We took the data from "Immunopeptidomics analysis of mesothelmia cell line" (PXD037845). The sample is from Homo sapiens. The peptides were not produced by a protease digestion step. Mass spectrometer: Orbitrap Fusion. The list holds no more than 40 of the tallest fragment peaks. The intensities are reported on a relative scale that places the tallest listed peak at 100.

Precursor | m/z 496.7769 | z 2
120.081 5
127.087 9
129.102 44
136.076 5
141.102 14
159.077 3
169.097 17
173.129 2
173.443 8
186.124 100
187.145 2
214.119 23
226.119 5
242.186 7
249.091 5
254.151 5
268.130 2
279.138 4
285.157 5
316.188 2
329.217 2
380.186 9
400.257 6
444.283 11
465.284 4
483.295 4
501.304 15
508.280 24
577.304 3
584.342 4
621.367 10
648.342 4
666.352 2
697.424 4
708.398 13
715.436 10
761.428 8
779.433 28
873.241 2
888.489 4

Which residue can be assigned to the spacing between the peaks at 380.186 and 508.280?
The interval measures 128.094 and matches lysine (K), residue mass 128.095.

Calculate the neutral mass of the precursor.
991.539 Da [(m/z − 1.00728) × 2].

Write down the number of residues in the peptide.
9 residues.

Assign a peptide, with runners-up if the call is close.
NVASIKTM[+15.9949]L (firm)

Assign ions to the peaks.
mz,ion
186.124,a_2
779.433,y_7
508.280,y_4
214.119,b_2
708.398,y_6
444.283,y_4-CH4SO
715.436,y_7-CH4SO
621.367,y_5
380.186,y_3
761.428,y_7-H2O
242.186,int. IK
400.257,int. ASIK
249.091,int. TM[+15.9949]
285.157,b_3
279.138,y_2
159.077,int. AS
329.217,int. SIK
268.130,b_3-NH3
316.188,y_3-CH4SO

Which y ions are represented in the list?
y2, y3, y4, y5, y6 and y7.

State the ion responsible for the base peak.
The peak at m/z 186.124 comes from a_2, that is, the first 2 residues (NV), charge 1+, minus CO.